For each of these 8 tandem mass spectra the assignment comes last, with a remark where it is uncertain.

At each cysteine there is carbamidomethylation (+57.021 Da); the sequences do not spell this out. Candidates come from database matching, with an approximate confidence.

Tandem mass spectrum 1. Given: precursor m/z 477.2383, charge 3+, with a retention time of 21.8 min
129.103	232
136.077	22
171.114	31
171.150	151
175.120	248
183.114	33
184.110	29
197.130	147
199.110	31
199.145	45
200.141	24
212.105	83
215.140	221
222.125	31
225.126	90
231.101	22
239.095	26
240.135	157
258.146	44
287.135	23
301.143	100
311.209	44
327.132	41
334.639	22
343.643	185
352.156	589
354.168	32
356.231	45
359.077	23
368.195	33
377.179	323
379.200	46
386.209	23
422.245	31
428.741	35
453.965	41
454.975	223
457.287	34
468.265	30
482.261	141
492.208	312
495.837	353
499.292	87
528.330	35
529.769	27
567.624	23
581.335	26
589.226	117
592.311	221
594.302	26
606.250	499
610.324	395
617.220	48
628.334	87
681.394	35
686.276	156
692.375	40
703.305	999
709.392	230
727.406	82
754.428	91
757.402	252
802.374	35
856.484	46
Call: QTIRQ(+0.98)VPNDSDR (prob. 55%) / Q(+0.98)TIRQVPNDSDR (prob. 35%)
Precursor neutral mass: 1428.693 Da
What each peak is for the leading candidate:
703.305	y(6)
352.156	y(6)^2+
606.250	y(5)
377.179	y(3)
492.208	y(4)
175.120	y(1)
215.140	int TI
343.643	y(6)-NH3^2+
686.276	y(6)-NH3
197.130	int VP
589.226	y(5)-NH3
212.105	b(2)-H2O
727.406	b(6)
327.132	int PND
802.374	y(7)

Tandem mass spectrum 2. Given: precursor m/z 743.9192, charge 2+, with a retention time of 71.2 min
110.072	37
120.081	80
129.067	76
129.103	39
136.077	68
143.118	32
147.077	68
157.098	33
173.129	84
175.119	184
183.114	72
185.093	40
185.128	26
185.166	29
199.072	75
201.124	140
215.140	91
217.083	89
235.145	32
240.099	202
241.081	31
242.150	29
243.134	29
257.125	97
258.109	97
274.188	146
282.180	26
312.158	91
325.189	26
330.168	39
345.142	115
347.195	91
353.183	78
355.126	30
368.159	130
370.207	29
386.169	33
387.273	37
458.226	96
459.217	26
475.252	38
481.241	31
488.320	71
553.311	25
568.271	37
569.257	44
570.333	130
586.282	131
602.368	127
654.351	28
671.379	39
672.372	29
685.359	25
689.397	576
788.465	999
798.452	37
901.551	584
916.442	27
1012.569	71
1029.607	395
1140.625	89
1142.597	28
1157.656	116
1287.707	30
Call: LSEQQIVSNTLVR (prob. 99%)
Modifications: none | Backbone bonds with an ion: 11 of 12 | Precursor neutral mass: 1485.824 Da
What each peak is:
788.465	y(7)
901.551	y(8)
689.397	y(6)
1029.607	y(9)
240.099	int EQ-H2O
175.119	y(1)
274.188	y(2)
201.124	b(2)
586.282	b(5)
368.159	int EQQ-H2O
570.333	y(10)-H2O^2+
602.368	y(5)
345.142	int SEQ
257.125	int QQ
258.109	int EQ
458.226	b(4)
312.158	b(3)-H2O
215.140	int TL
217.083	int SE
173.129	a(2)
199.072	int SE-H2O
183.114	b(2)-H2O
488.320	y(4)
569.257	b(5)-NH3
330.168	b(3)
671.379	y(6)-H2O
387.273	y(3)
568.271	b(5)-H2O
386.169	int EQQ
672.372	y(6)-NH3
242.150	int QI
370.207	int QQI

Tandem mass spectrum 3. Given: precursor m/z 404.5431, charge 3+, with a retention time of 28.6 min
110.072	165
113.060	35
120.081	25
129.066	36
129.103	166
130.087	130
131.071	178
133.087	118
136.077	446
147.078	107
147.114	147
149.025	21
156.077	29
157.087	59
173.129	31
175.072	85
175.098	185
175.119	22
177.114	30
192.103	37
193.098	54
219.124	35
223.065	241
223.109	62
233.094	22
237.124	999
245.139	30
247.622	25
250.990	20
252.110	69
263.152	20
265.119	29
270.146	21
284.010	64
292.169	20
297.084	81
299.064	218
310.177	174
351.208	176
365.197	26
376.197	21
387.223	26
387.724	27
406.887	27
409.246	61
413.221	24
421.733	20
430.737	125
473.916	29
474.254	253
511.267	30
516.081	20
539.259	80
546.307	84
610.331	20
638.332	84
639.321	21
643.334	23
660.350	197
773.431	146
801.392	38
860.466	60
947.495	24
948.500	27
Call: TYSSLNHVYK (prob. 99%)
Modifications: none | Backbone bonds with an ion: 8 of 9 | Precursor neutral mass: 1210.607 Da
What each peak is:
237.124	a(2)
136.077	imm Y
474.254	y(8)^2+
660.350	y(5)
310.177	y(2)
129.103	y(1)-H2O
110.072	imm H
147.114	y(1)
773.431	y(6)
130.087	y(1)-NH3
430.737	y(7)^2+
147.078	y(2)-NH3^2+
175.072	int SS
546.307	y(4)
252.110	int NH
409.246	y(3)
860.466	y(7)
265.119	b(2)
948.500	y(8) isotope
365.197	int LNH
387.223	y(6)^2+
947.495	y(8)
292.169	y(2)-H2O
421.733	y(7)-H2O^2+

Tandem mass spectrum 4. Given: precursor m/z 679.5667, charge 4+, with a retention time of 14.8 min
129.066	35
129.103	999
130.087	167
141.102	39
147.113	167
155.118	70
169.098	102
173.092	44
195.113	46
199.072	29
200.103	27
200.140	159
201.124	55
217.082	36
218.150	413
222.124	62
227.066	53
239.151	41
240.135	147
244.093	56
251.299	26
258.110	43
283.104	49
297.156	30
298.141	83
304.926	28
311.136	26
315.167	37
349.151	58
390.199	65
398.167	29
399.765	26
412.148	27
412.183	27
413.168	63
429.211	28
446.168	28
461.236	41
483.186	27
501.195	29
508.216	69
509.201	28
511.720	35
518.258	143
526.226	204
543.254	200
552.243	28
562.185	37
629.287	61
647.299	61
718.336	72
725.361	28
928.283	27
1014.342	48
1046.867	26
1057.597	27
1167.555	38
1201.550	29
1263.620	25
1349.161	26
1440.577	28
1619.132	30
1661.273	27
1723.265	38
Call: KEGNNPAEN(+0.98)GDAKTDQAQKAEGAGDAK (prob. 65%) / KEGNNPAENGDAKTDQ(+0.98)AQKAEGAGDAK (prob. 10%) / KEGNNPAENGDAKTDQAQ(+0.98)KAEGAGDAK (prob. 10%)
Precursor neutral mass: 2714.238 Da
What each peak is for the leading candidate:
129.103	y(1)-H2O
218.150	y(2)
526.226	b(5)-NH3
543.254	b(5)
130.087	y(1)-NH3
147.113	y(1)
200.140	y(2)-H2O
240.135	b(2)-H2O
518.258	y(6)
169.098	int PA
298.141	b(3)-NH3
718.336	y(8)
390.199	y(4)
413.168	int PAEN(+0.98)
629.287	y(7)-H2O
647.299	y(7)
244.093	int DQ
201.124	y(2)-NH3
258.110	int AEG
461.236	y(5)
141.102	int PA-CO
315.167	b(3)
217.082	int TD
129.066	int GA
297.156	b(3)-H2O
199.072	int TD-H2O
429.211	b(4)
200.103	int QA
412.183	b(4)-NH3

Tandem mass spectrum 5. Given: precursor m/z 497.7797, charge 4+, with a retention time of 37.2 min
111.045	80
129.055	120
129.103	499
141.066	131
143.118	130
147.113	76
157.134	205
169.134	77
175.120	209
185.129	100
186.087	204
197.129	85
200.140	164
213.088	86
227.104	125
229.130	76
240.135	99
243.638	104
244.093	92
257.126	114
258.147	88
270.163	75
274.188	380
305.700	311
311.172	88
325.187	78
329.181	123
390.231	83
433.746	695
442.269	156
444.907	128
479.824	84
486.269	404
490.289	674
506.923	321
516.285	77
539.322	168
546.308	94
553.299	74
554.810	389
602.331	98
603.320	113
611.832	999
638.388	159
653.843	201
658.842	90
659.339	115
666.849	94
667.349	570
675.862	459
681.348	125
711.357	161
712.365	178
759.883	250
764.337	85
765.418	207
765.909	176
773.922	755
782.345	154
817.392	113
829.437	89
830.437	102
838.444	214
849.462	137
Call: LAKEPVQNEISATYIRR (prob. 99%)
Modifications: none | Backbone bonds with an ion: 11 of 16 | Precursor neutral mass: 1987.090 Da
What each peak is:
611.832	y(10)^2+
773.922	y(13)^2+
433.746	y(7)^2+
490.289	y(8)^2+
667.349	y(11)-NH3^2+
675.862	y(11)^2+
554.810	y(9)^2+
838.444	y(14)^2+
175.120	y(1)
157.134	a(2)
539.322	b(5)
200.140	int AK
638.388	b(6)
442.269	b(4)
849.462	y(7)-NH3
227.104	int EP
329.181	int AKE
603.320	y(10)-NH3^2+
185.129	b(2)
240.135	int KE-H2O
244.093	int NE
311.172	int AKE-H2O
258.147	int KE
197.129	int PV
390.231	y(6)^2+
325.187	int PVQ
516.285	y(13)^3+
169.134	int PV-CO
270.163	b(5)^2+
553.299	b(10)-NH3^2+

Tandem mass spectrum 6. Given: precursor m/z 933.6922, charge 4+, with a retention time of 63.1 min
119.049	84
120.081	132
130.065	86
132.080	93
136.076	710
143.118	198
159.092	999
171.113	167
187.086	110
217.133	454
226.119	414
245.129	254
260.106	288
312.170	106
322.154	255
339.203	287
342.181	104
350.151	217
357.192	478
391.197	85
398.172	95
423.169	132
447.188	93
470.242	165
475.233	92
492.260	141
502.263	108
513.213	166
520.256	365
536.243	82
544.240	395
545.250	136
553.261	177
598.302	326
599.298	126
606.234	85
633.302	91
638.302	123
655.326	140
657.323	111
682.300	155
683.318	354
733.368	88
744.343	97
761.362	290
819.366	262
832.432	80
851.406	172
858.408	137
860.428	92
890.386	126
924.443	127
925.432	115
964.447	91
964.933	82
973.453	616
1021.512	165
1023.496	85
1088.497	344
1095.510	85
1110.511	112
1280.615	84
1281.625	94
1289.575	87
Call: AVWYYPQIMQYVPFPPFSDISNPTAHENYEK (prob. 90%)
Modifications: none | Backbone bonds with an ion: 13 of 30 | Precursor neutral mass: 3730.740 Da
What each peak is:
159.092	imm W
136.076	imm Y
973.453	y(17)^2+
357.192	b(3)
217.133	int PF-CO
226.119	int PQ
544.240	int PPFSD
520.256	b(4)
683.318	b(5)
1088.497	y(9)
598.302	int PQIMQ
761.362	int PQIMQY
260.106	int MQ
339.203	int PQI
819.366	y(6)
322.154	int WY-CO
245.129	int PF
350.151	int WY
143.118	a(2)
553.261	y(4)
171.113	b(2)
513.213	int WYY
1021.512	b(8)
470.242	int PQIM
682.300	y(5)
492.260	a(4)
655.326	a(5)
423.169	int MQY
120.081	imm F
657.323	int PPFSDI
502.263	int YPQI
342.181	int PFP
1281.625	b(10) isotope
447.188	int PFSD
964.447	y(17)-H2O^2+
1289.575	y(11)
391.197	int QYV
1095.510	y(19)^2+
1280.615	b(10)
536.243	int PTAHE
964.933	y(17)-NH3^2+

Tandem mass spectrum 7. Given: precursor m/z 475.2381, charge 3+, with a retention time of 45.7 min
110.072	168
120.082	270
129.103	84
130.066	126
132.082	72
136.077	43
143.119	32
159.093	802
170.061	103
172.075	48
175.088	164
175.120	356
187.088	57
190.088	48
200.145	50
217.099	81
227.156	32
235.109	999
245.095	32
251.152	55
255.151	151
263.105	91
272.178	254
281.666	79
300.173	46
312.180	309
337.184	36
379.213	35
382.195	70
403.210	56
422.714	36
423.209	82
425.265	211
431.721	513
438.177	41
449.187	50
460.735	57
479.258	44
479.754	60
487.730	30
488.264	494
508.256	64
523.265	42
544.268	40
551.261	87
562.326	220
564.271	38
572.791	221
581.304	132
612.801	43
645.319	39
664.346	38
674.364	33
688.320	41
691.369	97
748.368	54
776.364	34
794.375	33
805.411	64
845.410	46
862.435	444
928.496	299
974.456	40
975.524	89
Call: DFWLGNEHIHR (prob. 99%)
Modifications: none | Backbone bonds with an ion: 9 of 10 | Precursor neutral mass: 1422.692 Da
What each peak is:
235.109	a(2)
159.093	imm W
431.721	y(7)^2+
488.264	y(8)^2+
862.435	y(7)
175.120	y(1)
312.180	y(2)
120.082	imm F
272.178	int WL-CO
572.791	y(9)-NH3^2+
562.326	y(4)
425.265	y(3)
110.072	imm H
581.304	y(9)^2+
691.369	y(5)
263.105	b(2)
975.524	y(8)
423.209	y(7)-NH3^2+
281.666	y(4)^2+
805.411	y(6)
479.754	y(8)-NH3^2+
403.210	y(6)^2+
251.152	int HI
449.187	b(3)
845.410	y(7)-NH3
300.173	int WL
479.258	y(8)-H2O^2+
438.177	int GNEH
422.714	y(7)-H2O^2+
337.184	y(5)-H2O^2+
245.095	b(2)-H2O

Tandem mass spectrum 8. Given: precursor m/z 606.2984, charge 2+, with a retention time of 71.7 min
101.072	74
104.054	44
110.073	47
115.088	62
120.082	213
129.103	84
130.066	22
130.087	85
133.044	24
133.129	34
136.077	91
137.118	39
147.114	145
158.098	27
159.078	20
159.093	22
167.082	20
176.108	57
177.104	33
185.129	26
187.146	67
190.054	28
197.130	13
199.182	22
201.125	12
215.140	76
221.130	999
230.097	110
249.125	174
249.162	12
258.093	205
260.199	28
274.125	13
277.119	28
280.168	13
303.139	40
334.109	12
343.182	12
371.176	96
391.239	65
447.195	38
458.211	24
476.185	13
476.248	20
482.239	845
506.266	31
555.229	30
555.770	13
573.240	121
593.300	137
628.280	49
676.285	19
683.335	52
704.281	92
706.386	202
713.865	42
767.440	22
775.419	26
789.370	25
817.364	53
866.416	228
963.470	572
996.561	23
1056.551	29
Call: TFPCISDMIK (prob. 99%)
Modifications: only the fixed ones | Backbone bonds with an ion: 9 of 9 | Precursor neutral mass: 1210.582 Da
What each peak is:
221.130	a(2)
482.239	y(8)^2+
963.470	y(8)
866.416	y(7)
120.082	imm F
258.093	int PC
706.386	y(6)
249.125	b(2)
147.114	y(1)
593.300	y(5)
573.240	int PCISD
230.097	int PC-CO
371.176	int PCI
704.281	int PCISDM
130.087	y(1)-NH3
129.103	y(1)-H2O
391.239	y(3)
104.054	imm M
447.195	int ISDM
506.266	y(4)
260.199	y(2)
458.211	int PCIS
133.044	imm C(cam)
555.770	y(9)^2+
274.125	int CI
476.185	int CISD
334.109	int SDM
201.125	int IS

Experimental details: The sample material stems from Homo sapiens. The fragmentation method was HCD.